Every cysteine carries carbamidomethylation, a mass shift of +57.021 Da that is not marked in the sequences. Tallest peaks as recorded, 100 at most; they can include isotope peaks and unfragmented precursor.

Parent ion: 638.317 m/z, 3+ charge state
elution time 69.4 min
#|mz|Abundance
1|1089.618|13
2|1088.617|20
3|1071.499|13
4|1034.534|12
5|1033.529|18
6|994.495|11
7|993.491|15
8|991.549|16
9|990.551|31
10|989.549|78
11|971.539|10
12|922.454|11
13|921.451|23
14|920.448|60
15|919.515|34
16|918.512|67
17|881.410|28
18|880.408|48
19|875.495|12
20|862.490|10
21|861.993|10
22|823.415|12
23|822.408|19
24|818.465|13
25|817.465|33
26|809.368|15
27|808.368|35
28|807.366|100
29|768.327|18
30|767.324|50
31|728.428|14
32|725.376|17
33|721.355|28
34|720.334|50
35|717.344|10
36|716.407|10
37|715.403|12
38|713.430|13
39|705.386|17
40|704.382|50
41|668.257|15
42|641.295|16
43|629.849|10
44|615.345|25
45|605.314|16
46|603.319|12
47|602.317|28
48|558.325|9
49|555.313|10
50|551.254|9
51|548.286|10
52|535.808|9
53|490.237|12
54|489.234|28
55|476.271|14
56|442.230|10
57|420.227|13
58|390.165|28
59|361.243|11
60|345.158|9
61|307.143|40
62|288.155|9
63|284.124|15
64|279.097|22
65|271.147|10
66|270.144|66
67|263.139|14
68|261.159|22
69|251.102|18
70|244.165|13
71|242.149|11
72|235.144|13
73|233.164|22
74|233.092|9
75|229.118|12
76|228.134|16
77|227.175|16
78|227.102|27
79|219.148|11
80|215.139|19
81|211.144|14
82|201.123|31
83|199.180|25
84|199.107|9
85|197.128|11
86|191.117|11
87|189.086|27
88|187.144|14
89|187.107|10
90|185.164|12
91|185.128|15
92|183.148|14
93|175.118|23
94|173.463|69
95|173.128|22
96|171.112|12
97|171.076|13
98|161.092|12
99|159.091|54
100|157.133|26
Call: YDPEYVIILSGDQICK [0.99]
Modified residues: only the fixed ones | Chemical formula: C86H133N19O28S | Explained intensity: 34% | Backbone bonds with an ion: 10 of 15 | Neutral mass: 1911.929 Da
Identified fragments:
| m/z | ion |
|---|---|
| 307.143 | y(2) |
| 420.227 | y(3) |
| 548.286 | y(4) |
| 720.334 | y(6) |
| 807.366 | y(7) |
| 920.448 | y(8) |
| 1033.529 | y(9) |
| 279.097 | b(2) |
| 668.257 | b(5) |
| 767.324 | b(6) |
| 880.408 | b(7) |
| 993.491 | b(8) |
| 251.102 | a(2) |
| 390.165 | int(PEY) |
| 489.234 | int(PEYV) |
| 602.317 | int(PEYVI) |
| 715.403 | int(PEYVII) |
| 490.237 | int(PEYV)+i |
| 603.319 | int(PEYVI)+i |
| 716.407 | int(PEYVII)+i |
| 768.327 | b(6)+i |
| 808.368 | y(7)+i |
| 809.368 | y(7)+2i |
| 881.410 | b(7)+i |
| 921.451 | y(8)+i |
| 922.454 | y(8)+2i |
| 994.495 | b(8)+i |
| 1034.534 | y(9)+i |

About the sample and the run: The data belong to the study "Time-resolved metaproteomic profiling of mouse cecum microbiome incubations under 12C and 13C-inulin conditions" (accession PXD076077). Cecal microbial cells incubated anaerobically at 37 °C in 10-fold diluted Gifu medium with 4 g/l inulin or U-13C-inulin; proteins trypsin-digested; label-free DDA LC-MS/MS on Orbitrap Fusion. Digest: trypsin. Fragmentation by HCD; spectra measured on Orbitrap Fusion.